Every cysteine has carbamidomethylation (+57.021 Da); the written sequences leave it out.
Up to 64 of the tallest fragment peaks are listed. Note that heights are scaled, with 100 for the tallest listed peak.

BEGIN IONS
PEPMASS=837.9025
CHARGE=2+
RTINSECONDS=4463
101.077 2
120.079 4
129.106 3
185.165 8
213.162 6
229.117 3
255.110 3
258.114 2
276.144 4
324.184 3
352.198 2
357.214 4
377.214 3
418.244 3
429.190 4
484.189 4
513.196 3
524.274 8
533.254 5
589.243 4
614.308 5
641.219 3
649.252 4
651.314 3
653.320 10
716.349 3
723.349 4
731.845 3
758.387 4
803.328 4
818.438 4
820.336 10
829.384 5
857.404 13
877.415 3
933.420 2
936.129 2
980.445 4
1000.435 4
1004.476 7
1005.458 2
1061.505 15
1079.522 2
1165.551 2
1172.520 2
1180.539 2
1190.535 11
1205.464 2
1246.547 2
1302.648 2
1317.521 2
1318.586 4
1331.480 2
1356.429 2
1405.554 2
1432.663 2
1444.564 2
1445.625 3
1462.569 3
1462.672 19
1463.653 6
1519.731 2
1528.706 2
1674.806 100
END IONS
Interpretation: LVGSQEGFGFEFTEK
Reliability: 0.99
Formula: C77H111N17O25
Calculated monoisotopic mass: 1673.7937 Da
Error: -1.9 ppm
Assignments:
120.079	Imm-F
185.165	a2
213.162	b2
357.214	b4
524.274	y4
614.308	b6
653.320	y5
829.384	p-NH3^2
857.404	y7
1004.476	y8
1005.458	b10-NH3
1061.505	y9
1172.520	y10-H2O
1190.535	y10
1318.586	y11
1445.625	y13-NH3
1462.672	y13
1528.706	b14
1674.806	p

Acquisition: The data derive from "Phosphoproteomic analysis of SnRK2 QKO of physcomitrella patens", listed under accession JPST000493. Digestion was done with trypsin. Analysis was carried out on TripleTOF 5600.